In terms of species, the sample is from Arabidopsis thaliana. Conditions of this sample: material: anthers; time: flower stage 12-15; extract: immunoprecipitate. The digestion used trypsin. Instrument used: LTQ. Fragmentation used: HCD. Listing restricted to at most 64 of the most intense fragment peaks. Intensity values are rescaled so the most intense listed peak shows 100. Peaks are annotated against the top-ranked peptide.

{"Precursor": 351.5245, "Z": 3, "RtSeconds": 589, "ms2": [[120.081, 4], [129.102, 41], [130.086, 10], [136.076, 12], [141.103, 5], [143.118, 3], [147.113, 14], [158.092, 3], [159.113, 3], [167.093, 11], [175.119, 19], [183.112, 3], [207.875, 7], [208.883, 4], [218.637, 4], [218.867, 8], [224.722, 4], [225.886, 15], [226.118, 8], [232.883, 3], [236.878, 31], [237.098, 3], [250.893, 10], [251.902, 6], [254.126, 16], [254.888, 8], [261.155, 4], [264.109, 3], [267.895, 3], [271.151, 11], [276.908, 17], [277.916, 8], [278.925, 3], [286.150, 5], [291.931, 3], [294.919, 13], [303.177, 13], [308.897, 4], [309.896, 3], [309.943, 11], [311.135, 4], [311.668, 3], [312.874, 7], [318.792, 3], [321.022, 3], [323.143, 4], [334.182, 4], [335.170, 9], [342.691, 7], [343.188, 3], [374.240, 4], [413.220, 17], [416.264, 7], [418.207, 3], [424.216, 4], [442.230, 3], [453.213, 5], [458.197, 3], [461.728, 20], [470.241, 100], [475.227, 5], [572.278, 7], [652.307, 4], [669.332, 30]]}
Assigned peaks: y1-NH3 (158.092), y1 (175.119), y2-NH3 (286.150), y2 (303.177), y5 2+ (335.170), y6 2+ (413.220), y3-NH3 (458.197), y7-NH3 2+ (461.728), y7 2+ (470.241), y3 (475.227), y4 (572.278), y5-NH3 (652.307), y5 (669.332)
Candidates, best first:
1) LNRPPD(+57.02)QR - 75%
2) something unlisted - 25%
Measured neutral mass: 1051.552 Da